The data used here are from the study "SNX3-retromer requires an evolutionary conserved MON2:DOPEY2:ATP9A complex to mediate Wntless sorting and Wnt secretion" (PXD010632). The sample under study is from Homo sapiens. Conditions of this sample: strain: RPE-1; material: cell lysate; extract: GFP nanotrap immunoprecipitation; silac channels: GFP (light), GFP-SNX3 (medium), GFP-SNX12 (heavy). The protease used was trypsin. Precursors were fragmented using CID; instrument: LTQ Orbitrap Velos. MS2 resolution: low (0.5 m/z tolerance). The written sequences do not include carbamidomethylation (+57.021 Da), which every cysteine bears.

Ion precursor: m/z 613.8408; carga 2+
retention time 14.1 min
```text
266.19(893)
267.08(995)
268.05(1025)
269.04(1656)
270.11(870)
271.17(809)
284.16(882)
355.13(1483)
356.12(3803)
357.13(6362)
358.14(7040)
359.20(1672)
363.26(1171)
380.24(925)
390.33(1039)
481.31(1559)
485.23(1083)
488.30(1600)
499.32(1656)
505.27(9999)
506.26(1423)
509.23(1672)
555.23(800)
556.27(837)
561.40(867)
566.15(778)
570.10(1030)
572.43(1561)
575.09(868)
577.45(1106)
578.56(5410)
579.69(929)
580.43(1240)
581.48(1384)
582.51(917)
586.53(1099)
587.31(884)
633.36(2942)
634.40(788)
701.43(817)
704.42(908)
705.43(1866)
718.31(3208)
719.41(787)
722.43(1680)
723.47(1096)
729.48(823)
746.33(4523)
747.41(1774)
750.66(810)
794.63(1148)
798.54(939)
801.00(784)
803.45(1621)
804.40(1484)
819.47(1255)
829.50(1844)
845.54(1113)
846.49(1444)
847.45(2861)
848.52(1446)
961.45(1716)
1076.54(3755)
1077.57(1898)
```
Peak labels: y2 +DK[Label:2H(4)] 266.19, y3 +N 380.24, y4 +T 481.31, y6 +QL 722.43, b3 +R[Label:13C(6)]QV 390.33, b4 +D 505.27, b5 +Q 633.36, b6 +L 746.33, b7 +T 847.45, b8 +N 961.45, b9 +D 1076.54, y6-H2O 704.42, b4-NH3 488.30, b7-H2O 829.50, a7 or y7-H2O 819.47, b4 isotope 506.26, b5 isotope 634.40, b6 isotope 747.41, b7 isotope 848.52, b9 isotope 1077.57
Candidates:
1) R[Label:13C(6)]QVDQLTNDK[Label:2H(4)], probability 0.99
Mods: a heavy SILAC label on R1 and a SILAC label on K10
Calculated mass: 1225.6660 Da
Precursor error: +0.9 ppm
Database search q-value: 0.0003
Protein match: Vimentin (VIM, P08670)
Residues: 159-168
Taxon: Homo sapiens
Measured neutral mass: 1225.667 Da